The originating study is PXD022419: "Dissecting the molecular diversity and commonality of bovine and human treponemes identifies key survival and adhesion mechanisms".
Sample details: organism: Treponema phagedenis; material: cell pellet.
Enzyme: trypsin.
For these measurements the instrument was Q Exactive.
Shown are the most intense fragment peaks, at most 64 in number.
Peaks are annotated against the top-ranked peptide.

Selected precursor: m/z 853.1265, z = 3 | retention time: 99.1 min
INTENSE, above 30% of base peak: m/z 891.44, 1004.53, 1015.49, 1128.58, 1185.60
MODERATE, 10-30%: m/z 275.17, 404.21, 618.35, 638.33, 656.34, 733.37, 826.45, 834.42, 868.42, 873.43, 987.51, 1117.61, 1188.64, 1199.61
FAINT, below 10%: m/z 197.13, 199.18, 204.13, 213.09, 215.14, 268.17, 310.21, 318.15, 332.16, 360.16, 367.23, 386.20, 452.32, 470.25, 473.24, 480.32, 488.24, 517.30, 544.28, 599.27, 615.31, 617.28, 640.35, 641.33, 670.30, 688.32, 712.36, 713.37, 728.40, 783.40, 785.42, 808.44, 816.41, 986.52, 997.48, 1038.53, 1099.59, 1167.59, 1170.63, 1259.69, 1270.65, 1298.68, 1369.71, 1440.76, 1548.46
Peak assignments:
- 204.13: y2
- 275.17: y3
- 404.21: y4
- 517.30: y5
- 618.35: y6
- 733.37: y7
- 834.42: y8
- 891.44: y9
- 1004.53: y10
- 1117.61: y11
- 1188.64: y12
- 1259.69: y13
- 268.17: b3
- 367.23: b4
- 480.32: b5
- 640.35: b6
- 826.45: b8
- 1038.53: b10
- 1185.60: b11
- 1298.68: b12
- 1369.71: b13
- 1440.76: b14
- 386.20: y4-18
- 816.41: y8-18
- 873.43: y9-18
- 986.52: y10-18
- 987.51: y10-17
- 1099.59: y11-18
- 1170.63: y12-18
- 808.44: b8-18
- 1167.59: b11-18
- 452.32: a5
- 197.13: internal PV
- 213.09: internal PD
- 215.14: internal TL
- 310.21: internal IPV
- 360.16: internal PDF
- 470.25: internal PVIC(cam)
- 473.24: internal PDFL
- 544.28: internal PDFLA
- 615.31: internal PDFLAA
- 656.34: internal PVIC(cam)SV
Suggested sequence: GIPVIC(cam)SVPDFLAALIGTDTLEAGK
Confidence in the match: 99%
Mods: carbamidomethylation on C6
Elemental formula: C115H189N27O36S
Monoisotopic mass: 2556.3509 Da
Precursor error: +2.6 ppm
Intensity explained: 67%
Bonds covered: 19 of 24
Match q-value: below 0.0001
Protein: Carbohydrate kinase, FGGY family protein (FUT82_04330, A0A0B7GVZ8)
Residues: 183-207
Neutral mass: 2556.358 Da
Stretches of unproven order: G1-P3, S7-V8, P9-D10, G24-K25